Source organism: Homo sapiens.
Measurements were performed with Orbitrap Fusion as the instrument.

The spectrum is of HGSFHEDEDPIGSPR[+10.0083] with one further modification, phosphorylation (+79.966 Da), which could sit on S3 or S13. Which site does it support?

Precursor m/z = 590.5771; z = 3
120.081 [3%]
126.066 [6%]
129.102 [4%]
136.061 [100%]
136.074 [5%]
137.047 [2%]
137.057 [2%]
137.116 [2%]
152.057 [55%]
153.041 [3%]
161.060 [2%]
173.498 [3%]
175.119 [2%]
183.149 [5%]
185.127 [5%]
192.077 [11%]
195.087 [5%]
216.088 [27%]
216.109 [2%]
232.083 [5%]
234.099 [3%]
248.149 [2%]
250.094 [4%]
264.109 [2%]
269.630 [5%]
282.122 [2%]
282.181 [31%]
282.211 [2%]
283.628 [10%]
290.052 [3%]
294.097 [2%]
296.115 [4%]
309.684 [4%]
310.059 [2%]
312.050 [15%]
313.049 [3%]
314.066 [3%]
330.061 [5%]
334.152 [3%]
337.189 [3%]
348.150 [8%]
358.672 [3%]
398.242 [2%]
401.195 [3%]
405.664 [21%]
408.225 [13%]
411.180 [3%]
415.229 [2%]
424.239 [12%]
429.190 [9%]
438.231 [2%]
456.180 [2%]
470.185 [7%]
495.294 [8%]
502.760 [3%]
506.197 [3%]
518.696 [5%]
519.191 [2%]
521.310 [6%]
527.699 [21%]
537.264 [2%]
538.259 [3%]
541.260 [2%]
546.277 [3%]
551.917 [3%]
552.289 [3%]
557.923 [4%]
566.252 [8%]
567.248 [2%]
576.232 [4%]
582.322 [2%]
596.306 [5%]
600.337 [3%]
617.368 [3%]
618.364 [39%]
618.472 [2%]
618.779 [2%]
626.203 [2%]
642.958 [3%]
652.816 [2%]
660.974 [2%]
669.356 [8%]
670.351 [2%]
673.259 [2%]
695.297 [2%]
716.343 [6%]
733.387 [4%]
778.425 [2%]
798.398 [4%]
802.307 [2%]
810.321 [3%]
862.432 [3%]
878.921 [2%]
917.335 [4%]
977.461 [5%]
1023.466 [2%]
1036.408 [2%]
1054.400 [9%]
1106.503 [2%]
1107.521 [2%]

It is S13, and not S3, that fits b5^2+ at 283.628, b7^2+ at 405.664 and b9^2+ at 527.699. HGSFHEDEDPIGS[+79.9663]PR[+10.0083], with S13 as the site.

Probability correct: 0.99
Fragment matches: 120.081 -> immonium F, 185.127 -> y1, 195.087 -> b2, 216.088 -> y3-H2O^2+, 264.109 -> b3-H2O, 282.122 -> b3, 282.181 -> y2, 283.628 -> b5^2+, 309.684 -> y6-H3PO4^2+, 348.150 -> b6^2+, 358.672 -> y6^2+, 401.195 -> a4, 405.664 -> b7^2+, 408.225 -> y4-H3PO4, 411.180 -> b4-H2O, 429.190 -> b4, 470.185 -> b8^2+, 506.197 -> y4, 518.696 -> b9-H2O^2+, 519.191 -> b9-H2O^2+ iso1, 521.310 -> y5-H3PO4, 527.699 -> b9^2+, 538.259 -> a5, 557.923 -> precursor-H3PO4^3+, 566.252 -> b5, 567.248 -> b5 iso1, 576.232 -> b10^2+, 618.364 -> y6-H3PO4, 695.297 -> b6, 716.343 -> y6, 733.387 -> y7-H3PO4, 810.321 -> b7, 862.432 -> y8-H3PO4, 977.461 -> y9-H3PO4, 1054.400 -> b9, 1106.503 -> y10-H3PO4, 1107.521 -> y10-H3PO4 iso1